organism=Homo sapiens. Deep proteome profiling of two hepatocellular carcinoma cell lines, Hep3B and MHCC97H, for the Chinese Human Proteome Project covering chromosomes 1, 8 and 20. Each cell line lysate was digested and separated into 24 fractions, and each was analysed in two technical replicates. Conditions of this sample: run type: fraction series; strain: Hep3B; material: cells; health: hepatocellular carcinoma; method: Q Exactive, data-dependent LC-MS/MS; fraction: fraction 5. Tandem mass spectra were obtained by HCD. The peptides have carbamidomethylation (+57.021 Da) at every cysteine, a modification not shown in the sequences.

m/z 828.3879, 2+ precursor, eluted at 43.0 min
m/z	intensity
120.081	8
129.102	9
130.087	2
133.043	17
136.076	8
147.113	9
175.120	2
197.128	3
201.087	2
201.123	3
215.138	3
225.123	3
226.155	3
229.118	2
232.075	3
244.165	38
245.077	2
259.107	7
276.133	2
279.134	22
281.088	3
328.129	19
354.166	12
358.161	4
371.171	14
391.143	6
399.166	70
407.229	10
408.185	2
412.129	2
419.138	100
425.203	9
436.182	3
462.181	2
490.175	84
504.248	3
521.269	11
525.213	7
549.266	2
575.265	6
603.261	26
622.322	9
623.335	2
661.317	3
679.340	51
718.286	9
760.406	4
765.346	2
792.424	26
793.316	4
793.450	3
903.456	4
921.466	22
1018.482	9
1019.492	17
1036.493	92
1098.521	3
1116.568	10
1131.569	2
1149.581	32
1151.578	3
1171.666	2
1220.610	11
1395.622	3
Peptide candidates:
1. QFCAIDELGTNYPK, firm
Modifications: only the fixed ones
Chemical formula: C73H110N18O24S
Calculated monoisotopic mass: 1654.7661 Da
Error: -2.9 ppm
Share of listed intensity explained: 71%
Protein: SAP30-binding protein (SAP30BP, Q9UHR5)
Taxon: Homo sapiens
Observed mass: 1654.761 Da
Order taken from the database: Q1-F2
Explained peaks:
- imm(F), 120.08
- y1-H2O+, 129.10
- y1-NH3+, 130.09
- imm(C(cam)), 133.04
- imm(Y), 136.08
- y1+, 147.11
- int ID-CO, 201.12
- y2-H2O+, 226.16
- int ID, 229.12
- int CA, 232.08
- y2+, 244.17
- int DE, 245.08
- b2-NH3+, 259.11
- b2+, 276.13
- int IDE, 358.16
- y3+, 407.23
- b3-NH3+, 419.14
- int GTNY, 436.18
- b4-NH3+, 490.18
- y4-NH3+, 504.25
- y4+, 521.27
- b5-NH3+, 603.26
- y5+, 622.32
- y6+, 679.34
- b6-NH3+, 718.29
- y7+, 792.42
- y8-H2O+, 903.46
- y8+, 921.47
- y9-H2O+, 1018.48
- y9+, 1036.49
- y10-H2O+, 1131.57
- y10+, 1149.58
- y11+, 1220.61